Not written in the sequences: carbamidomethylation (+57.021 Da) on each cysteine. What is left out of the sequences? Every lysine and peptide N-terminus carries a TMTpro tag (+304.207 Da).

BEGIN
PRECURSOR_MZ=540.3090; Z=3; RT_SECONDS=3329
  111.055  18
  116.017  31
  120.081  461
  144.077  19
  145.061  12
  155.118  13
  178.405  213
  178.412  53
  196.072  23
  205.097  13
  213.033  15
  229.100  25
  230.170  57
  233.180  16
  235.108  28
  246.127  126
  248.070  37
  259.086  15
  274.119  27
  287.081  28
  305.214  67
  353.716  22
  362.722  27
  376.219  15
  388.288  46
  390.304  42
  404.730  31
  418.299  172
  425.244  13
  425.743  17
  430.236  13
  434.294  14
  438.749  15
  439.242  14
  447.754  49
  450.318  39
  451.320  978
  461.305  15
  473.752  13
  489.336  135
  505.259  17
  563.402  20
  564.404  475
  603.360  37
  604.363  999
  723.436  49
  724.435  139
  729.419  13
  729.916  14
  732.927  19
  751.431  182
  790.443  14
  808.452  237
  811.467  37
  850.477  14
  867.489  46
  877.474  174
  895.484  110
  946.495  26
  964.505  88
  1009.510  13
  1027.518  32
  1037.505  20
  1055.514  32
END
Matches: {"LADFGSCLK": "firm, 99%"}
Modified residues: only the fixed ones | Theoretical neutral mass: 1617.9046 Da | Mass error: +0.4 ppm | Measured neutral mass: 1617.905 Da | Residues whose order the peaks leave open: none
Peak labels:
120.08 immonium F
145.06 GS internal
205.10 FG internal
248.07 SC internal
305.21 cleaved tag
362.72 y3^2
390.30 a1
418.30 b1
425.74 y5-H2O^2
434.29 y1-NH3
451.32 y1
489.34 b2
564.40 y2
604.36 b3
723.44 a4
724.44 y3
751.43 b4
790.44 b5-H2O
808.45 b5
811.47 y4
850.48 y5-H2O
867.49 a6
877.47 b6-H2O
895.48 b6
1027.52 a7
1037.51 b7-H2O
1055.51 b7

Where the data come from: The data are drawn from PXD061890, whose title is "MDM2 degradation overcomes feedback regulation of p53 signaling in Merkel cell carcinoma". Sample organism: Homo sapiens. Enzymatic digestion was performed using trypsin. How were the spectra acquired? On Orbitrap Fusion Lumos, using HCD.